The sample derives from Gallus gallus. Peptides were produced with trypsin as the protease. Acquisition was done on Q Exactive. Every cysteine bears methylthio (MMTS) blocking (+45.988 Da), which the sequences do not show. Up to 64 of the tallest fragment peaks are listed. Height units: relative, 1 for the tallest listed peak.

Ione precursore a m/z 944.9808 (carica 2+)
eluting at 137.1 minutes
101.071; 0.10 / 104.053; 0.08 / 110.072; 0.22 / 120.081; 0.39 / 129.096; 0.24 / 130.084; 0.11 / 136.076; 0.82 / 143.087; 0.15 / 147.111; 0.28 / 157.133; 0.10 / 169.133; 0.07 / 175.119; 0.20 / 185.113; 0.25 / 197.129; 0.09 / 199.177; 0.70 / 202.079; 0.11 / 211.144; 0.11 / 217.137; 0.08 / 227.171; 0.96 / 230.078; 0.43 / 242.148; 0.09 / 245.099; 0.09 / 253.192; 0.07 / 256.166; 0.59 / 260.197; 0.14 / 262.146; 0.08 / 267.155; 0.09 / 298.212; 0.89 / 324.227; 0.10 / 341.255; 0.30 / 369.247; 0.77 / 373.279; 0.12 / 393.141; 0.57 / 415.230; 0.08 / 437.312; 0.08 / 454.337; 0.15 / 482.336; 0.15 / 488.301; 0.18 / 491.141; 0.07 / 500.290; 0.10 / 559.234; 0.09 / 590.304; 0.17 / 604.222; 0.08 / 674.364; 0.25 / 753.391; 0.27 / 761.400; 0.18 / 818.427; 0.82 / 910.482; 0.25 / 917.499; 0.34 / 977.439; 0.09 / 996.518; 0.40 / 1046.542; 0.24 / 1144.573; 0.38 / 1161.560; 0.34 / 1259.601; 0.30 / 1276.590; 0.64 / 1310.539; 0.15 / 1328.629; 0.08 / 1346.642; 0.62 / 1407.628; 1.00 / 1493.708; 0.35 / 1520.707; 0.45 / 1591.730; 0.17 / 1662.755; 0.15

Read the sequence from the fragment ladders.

Taking the precursor at m/z 944.9808 with its charge of 2+, we get a neutral mass of 1887.947 Da.

y ladder from the C-terminus, baseline water + proton = 19.018:
y1 147.111: +128.093 = K
y2 260.197: +113.086 = L/I
y3 373.279: +113.082 = L/I
y4 488.301: +115.022 = D
y 674.364: +186.063 = possibly W, or A + D, or E + G (order not shown)
y 761.400: +87.036 = S
y 818.427: +57.027 = G
y 917.499: +99.072 = V
y 1046.542: +129.043 = E
y 1161.560: +115.018 = D
y 1276.590: +115.030 = D
y 1407.628: +131.038 = M
y 1520.707: +113.079 = L/I
y 1591.730: +71.023 = A
Last y ion to MH+: 297.22 = a gap, not read here

The b series is read from the N-terminus and starts from a proton (1.007):
b2 227.171: +226.164 = a mass that would fit L/I + L/I
b3 298.212: +71.041 = A
b4 369.247: +71.035 = A
b5 482.336: +113.089 = L/I

What the steps support is [226.164 Da]AALMDDEVGS[186.063 Da]DLLK; they leave the rest open. Any L could be I.

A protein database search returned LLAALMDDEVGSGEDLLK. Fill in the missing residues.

- LL: calculated 226.168, observed 226.164
- GE: calculated 186.064, observed 186.063
Whole peptide: calculated 1887.950 Da, measured 1887.947.

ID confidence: 0.99
Interpreted peaks: 104.053 [Imm-M], 130.084 [y1-NH3], 147.111 [y1], 199.177 [a2], 227.171 [b2], 256.166 [internal LAA], 260.197 [y2], 298.212 [b3], 341.255 [a4], 369.247 [b4], 373.279 [y3], 454.337 [a5], 482.336 [b5], 488.301 [y4], 491.141 [internal MDDE], 674.364 [y6], 761.400 [y7], 818.427 [y8], 917.499 [y9], 1046.542 [y10], 1161.560 [y11], 1276.590 [y12], 1407.628 [y13], 1520.707 [y14], 1591.730 [y15]